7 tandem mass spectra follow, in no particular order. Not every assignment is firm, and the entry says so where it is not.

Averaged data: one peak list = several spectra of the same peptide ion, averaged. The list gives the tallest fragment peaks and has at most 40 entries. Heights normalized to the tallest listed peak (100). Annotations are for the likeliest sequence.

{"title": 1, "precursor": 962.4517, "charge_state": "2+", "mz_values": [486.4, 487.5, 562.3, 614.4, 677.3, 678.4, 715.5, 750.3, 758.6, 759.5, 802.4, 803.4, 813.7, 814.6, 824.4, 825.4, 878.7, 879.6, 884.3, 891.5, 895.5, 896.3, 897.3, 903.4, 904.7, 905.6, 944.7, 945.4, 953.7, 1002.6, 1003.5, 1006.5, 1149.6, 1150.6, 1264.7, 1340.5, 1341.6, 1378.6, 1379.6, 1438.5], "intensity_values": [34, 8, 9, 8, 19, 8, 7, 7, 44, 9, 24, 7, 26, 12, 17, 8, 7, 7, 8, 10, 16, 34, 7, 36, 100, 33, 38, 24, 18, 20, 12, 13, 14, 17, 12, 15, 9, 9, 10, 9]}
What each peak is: y4 at 486.4, y5 +Q at 614.4, y6 +T at 715.5, y7 +S at 802.4, y8 +T at 903.4, y9 +V at 1002.6, y10 +F at 1149.6, y11 +D at 1264.7, y12 +N at 1378.6, y13++ +H at 758.6, b12 at 1438.5, b5-H3PO4 at 562.3, b6-H3PO4 at 677.3, b7-H3PO4 at 824.4, b12-H3PO4 at 1340.5, precursor-H2O++ at 953.7, y4 13C at 487.5, b6-H3PO4 13C at 678.4, y7 13C at 803.4, b7-H3PO4 13C at 825.4, y9 13C at 1003.5, b12-H3PO4 13C at 1341.6
Suggested sequence: S[+79.9663]IQHNDFVTSTQPLTR (prob. 99%)
Modified residues: phosphorylation on S1 | Formula: C79H127N24O30P | Share of listed intensity explained: 48% | Bond coverage: 10 of 15 | Residues whose order the peaks leave open: S1-Q3, P13-R16

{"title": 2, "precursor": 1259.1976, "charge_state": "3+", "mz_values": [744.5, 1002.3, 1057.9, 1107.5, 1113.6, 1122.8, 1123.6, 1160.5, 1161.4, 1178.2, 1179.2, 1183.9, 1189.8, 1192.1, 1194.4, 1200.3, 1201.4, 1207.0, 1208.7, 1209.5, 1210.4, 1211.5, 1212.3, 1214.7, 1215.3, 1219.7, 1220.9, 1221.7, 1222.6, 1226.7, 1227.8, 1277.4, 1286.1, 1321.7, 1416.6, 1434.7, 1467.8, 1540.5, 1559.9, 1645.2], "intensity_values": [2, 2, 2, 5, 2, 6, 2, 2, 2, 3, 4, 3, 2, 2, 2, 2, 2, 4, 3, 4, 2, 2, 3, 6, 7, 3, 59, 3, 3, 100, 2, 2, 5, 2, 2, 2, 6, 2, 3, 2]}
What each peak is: y7 at 744.5, y10 +TFD at 1107.5, y13 +IVD at 1434.7, y22-H2O++ at 1209.5, b19-H3PO4++ at 1122.8, b20-H3PO4++ at 1179.2, b22-H3PO4++ at 1286.1, b25-H3PO4++ at 1467.8, b27-H3PO4++ at 1559.9, precursor-H3PO4+++ at 1226.7
Suggested sequence: S[+79.9663]TKEET[+79.9663]FNNENDIEGNTEEIVDTFDALGLNEK (prob. 20%); S[+79.9663]T[+79.9663]KEETFNNENDIEGNTEEIVDTFDALGLNEK (prob. 20%); S[+79.9663]TKEETFNNENDIEGNT[+79.9663]EEIVDTFDALGLNEK (prob. 20%); ST[+79.9663]KEET[+79.9663]FNNENDIEGNTEEIVDTFDALGLNEK (prob. 10%); anything else (prob. 30%)

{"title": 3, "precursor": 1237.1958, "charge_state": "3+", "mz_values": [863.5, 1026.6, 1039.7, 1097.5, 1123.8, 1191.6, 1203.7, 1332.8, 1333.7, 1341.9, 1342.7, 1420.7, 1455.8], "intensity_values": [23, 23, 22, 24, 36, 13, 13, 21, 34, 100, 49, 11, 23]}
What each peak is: y7 at 863.5, y8 +Y at 1026.6, y9 +A at 1097.5, y17++ at 1039.7, y22++ at 1341.9, b9 at 1191.6, y22-H2O++ at 1332.8, b12-H3PO4 at 1420.7, b22-H2O++ at 1333.7
Suggested sequence: YS[+79.9663]LDQNNIYQQANSFNQFNENAYNQNAFNR (prob. 40%); Y[+79.9663]SLDQNNIYQQANSFNQFNENAYNQNAFNR (prob. 10%); anything else (prob. 50%)

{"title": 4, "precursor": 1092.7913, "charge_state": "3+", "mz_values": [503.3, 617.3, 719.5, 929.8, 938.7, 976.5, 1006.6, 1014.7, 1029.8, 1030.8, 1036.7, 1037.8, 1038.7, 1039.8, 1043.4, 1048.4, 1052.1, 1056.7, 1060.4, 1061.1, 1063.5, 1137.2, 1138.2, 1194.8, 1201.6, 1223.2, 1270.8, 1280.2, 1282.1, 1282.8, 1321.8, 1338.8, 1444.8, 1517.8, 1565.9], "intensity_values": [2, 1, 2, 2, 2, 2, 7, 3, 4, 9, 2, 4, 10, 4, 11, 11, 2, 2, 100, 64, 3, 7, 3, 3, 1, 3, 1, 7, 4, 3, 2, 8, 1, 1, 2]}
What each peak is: y6 at 719.5, y8 +EQ at 976.5, y9 +S at 1063.5, y18++ at 1030.8, y20++ +VN at 1137.2, y21++ +D at 1194.8, y23++ +GN at 1280.2, b5 at 617.3, b19++ at 1043.4, b28++ at 1565.9, y19-H3PO4++ at 1038.7, y24-H3PO4++ at 1282.1, y24-H2O++ at 1321.8, precursor-H3PO4+++ at 1060.4
Suggested sequence: MENQNTGNDVNS[+79.9663]GNSENAEKSEQSEKVEK (prob. 45%); MENQNTGNDVNSGNS[+79.9663]ENAEKSEQSEKVEK (prob. 40%); anything else (prob. 15%)

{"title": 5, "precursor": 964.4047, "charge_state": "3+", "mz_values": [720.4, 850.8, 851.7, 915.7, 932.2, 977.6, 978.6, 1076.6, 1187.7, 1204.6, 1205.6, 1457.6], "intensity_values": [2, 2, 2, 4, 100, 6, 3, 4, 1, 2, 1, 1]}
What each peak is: y9 at 1076.6, y10 +Q at 1204.6, b11 at 1457.6, precursor-H3PO4+++ at 932.2, y10 13C at 1205.6
Suggested sequence: LEEERS[+79.9663]NTC[+57.0215]EETEQVEETSNNKR (prob. 35%); LEEERSNT[+79.9663]C[+57.0215]EETEQVEETSNNKR (prob. 20%); LEEERSNTC[+57.0215]EET[+79.9663]EQVEETSNNKR (prob. 5%); anything else (prob. 40%)

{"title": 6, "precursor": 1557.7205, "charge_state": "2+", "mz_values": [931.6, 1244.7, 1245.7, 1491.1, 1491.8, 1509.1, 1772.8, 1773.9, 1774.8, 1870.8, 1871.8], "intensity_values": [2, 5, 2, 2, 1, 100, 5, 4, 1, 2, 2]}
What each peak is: y8 at 931.6, y17 at 1870.8, b11 at 1244.7, y17-H3PO4 at 1772.8, b13-NH3 at 1491.8, precursor-H3PO4++ at 1509.1, b11 13C at 1245.7
Suggested sequence: KEELGELFAQVPS[+79.9663]MGEEGGDADLSIEKR (prob. 50%); KEELGELFAQVPSMGEEGGDADLS[+79.9663]IEKR (prob. 5%); anything else (prob. 45%)

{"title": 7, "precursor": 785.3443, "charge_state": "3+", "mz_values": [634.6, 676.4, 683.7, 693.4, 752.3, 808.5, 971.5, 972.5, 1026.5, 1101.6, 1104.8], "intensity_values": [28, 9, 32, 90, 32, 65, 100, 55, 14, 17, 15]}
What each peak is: y6 at 693.4, y7 +D at 808.5, y8 +Y at 971.5, b9 at 1026.5, b19++ at 1104.8, y6-NH3 at 676.4, b12-H2O++ at 683.7, y8 13C at 972.5
Suggested sequence: TS[+79.9663]SKNNNSIDLEYDPYTGQK (prob. 30%); TSS[+79.9663]KNNNSIDLEYDPYTGQK (prob. 25%); TSSKNNNS[+79.9663]IDLEYDPYTGQK (prob. 20%); T[+79.9663]SSKNNNSIDLEYDPYTGQK (prob. 15%)

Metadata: Sampled organism(s): Plasmodium falciparum. Ions fragmented via CID. Fragment m/z values are accurate only to about 0.5.